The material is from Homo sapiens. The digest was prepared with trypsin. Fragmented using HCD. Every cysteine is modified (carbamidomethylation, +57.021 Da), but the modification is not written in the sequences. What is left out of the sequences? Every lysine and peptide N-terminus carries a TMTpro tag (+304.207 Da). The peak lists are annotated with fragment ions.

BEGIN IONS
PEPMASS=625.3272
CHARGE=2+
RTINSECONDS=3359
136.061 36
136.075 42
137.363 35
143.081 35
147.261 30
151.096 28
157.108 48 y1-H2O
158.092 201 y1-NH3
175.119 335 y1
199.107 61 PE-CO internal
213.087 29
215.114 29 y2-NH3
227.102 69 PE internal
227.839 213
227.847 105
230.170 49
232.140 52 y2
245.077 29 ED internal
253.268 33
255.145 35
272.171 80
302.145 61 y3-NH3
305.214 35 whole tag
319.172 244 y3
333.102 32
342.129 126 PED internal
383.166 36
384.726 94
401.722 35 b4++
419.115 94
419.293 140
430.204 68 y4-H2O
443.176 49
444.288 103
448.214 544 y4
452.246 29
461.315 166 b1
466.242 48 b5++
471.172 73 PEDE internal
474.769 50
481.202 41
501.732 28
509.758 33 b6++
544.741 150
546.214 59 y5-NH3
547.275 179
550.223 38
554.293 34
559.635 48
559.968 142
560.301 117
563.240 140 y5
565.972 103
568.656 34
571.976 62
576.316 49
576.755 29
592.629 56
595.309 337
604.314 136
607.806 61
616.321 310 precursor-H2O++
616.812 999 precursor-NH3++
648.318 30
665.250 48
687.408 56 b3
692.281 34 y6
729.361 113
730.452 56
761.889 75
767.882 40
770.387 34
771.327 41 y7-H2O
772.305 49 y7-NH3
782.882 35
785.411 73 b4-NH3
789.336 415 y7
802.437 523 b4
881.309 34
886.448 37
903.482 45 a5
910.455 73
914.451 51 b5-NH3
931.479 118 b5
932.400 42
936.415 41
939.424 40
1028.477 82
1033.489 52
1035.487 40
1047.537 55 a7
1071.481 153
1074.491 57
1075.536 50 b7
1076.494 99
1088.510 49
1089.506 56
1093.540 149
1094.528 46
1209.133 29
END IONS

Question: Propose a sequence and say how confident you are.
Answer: RPEDESGR
Chance of being right: 99%

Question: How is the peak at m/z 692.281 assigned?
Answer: The annotation at m/z 692.281 is y6, which stands for the last 6 residues (EDESGR), charge 1+.

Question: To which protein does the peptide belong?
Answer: Regulator of nonsense transcripts 3B (UPF3B, Q9BZI7), residues 336 to 343.

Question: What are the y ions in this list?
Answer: y1, y2, y3, y4, y5, y6 and y7.

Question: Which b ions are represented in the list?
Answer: b1, b3, b4, b5, b6 and b7.